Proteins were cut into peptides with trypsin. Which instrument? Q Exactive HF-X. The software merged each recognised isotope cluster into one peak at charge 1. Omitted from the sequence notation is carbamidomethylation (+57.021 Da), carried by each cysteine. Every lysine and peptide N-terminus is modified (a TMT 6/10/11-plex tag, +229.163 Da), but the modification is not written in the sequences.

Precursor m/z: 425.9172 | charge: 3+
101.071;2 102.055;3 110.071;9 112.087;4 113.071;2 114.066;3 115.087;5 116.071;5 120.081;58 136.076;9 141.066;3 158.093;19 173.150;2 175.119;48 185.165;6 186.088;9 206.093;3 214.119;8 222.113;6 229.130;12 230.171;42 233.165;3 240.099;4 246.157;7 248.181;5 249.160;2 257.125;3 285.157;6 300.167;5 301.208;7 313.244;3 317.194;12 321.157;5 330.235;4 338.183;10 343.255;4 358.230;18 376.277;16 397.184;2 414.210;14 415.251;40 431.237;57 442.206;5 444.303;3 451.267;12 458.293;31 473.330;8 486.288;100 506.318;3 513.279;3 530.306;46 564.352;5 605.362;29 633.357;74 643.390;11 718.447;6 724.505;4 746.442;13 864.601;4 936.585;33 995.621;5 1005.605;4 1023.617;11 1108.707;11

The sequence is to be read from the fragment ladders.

The neutral mass of the precursor (m/z 425.9172, 3+) is 1274.730 Da.

y ladder as read from the C-terminus, with water plus a proton (19.018) as the base:
y1 175.119: +156.101 = R
y2 246.157: +71.038 = A
y3 317.194: +71.037 = A
y4 431.237: +114.043 = N
y5 530.306: +99.069 = V
y6 643.390: +113.084 = L/I
Taking the last y ion from MH+ leaves 632.35 = an unresolved gap

Stepping through the b ions from the N-terminus, beginning from a proton (1.007):
b1 358.230: +357.223 = Q with the terminal +229.16
b2 415.251: +57.021 = G
b3 486.288: +71.037 = A
b4 633.357: +147.069 = F
b5 746.442: +113.085 = L/I

The sequence assigned to this spectrum is QGAFLVNAAR, and its computed mass is 1274.730 Da. These steps cannot tell L from I.

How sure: near certain, 99%
Ions assigned: 101.07 -> imm(Q), 112.09 -> imm(R-NH3), 120.08 -> imm(F), 158.09 -> y1-NH3, 175.12 -> y1, 186.09 -> internal-NA, 214.12 -> internal-VN, 229.13 -> y2-NH3, 230.17 -> intact tag, 246.16 -> y2, 257.13 -> internal-NAA, 285.16 -> internal-VNA, 300.17 -> y3-NH3, 317.19 -> y3, 330.24 -> a1, 358.23 -> b1, 414.21 -> y4-NH3, 415.25 -> b2, 431.24 -> y4, 458.29 -> a3, 486.29 -> b3, 513.28 -> y5-NH3, 530.31 -> y5, 605.36 -> a4, 633.36 -> b4, 643.39 -> y6, 718.45 -> a5, 746.44 -> b5